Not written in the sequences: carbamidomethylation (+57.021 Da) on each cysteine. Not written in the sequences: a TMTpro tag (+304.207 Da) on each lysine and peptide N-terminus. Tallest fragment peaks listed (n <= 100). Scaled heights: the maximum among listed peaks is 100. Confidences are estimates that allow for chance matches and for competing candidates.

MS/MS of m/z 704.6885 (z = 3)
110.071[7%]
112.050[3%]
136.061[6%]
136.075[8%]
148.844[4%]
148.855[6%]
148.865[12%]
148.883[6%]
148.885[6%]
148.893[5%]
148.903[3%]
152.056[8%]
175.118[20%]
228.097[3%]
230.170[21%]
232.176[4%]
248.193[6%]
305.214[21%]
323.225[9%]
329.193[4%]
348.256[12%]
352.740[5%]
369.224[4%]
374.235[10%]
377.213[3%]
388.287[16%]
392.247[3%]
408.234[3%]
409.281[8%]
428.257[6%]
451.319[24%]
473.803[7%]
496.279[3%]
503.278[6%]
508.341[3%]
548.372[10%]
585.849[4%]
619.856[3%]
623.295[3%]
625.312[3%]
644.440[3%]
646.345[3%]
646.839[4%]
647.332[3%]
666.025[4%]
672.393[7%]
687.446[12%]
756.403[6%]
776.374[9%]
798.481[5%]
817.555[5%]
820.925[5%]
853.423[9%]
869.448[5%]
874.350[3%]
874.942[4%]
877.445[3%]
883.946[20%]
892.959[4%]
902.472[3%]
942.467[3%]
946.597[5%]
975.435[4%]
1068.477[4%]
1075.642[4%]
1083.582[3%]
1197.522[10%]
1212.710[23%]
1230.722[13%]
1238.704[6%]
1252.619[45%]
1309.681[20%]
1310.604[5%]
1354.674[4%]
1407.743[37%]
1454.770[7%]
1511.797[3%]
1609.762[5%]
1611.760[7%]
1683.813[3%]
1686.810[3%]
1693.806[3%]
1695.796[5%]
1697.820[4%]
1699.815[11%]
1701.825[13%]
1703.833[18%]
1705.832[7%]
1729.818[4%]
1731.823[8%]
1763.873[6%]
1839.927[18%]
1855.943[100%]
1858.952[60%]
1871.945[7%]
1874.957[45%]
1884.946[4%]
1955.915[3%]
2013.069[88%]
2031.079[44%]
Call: S[Phospho]EGSEYEEIPKR
Assignment confidence: medium, 65%
Also possible: S[Phospho]EGSEYEELPKR [very low, 30%]
Measured neutral mass: 2111.044 Da
Explained peaks (top candidate):
175.12,y1
352.74,y3++
817.56,y4
409.28,y4++
946.60,y5
473.80,y5++
1075.64,y6
1238.70,y7
619.86,y7++
1454.77,y9
1511.80,y10
756.40,y10++
820.93,y11++
874.35,b5
687.45,y3-NH3
503.28,b2-H3PO4
647.33,b4-H3PO4
776.37,b5-H3PO4
1068.48,b7-H3PO4
1197.52,b8-H3PO4
1310.60,b9-H3PO4
136.08,imm Y
305.21,intact tag

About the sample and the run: Sample organism: Mus musculus. Conditions of this sample: material: chondrocytes; extract: phosphopeptide enriched (Fe-NTA); fraction: 08. Enzyme used for proteolysis: trypsin. Analysis was carried out on Orbitrap Fusion Lumos.